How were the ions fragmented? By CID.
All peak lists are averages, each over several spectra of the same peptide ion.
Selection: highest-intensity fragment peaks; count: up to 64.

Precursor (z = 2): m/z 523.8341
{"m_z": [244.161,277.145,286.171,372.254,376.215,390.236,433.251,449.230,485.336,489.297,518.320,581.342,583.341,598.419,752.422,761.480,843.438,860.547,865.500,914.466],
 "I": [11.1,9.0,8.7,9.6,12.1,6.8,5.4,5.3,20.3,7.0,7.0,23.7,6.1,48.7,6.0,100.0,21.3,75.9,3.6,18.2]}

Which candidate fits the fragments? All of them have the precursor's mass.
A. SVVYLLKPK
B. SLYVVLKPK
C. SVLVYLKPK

A, which is SVVYLLKPK.

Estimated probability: 0.99
Annotated peaks: y2 (244.161), y3 (372.254), y4 (485.336), y5 (598.419), y6 (761.480), y7 (860.547), b3 (286.171), b4 (449.230), YL internal (277.145), VYL internal (376.215), YLL internal (390.236), VYLL internal (489.297), YLLK internal (518.320)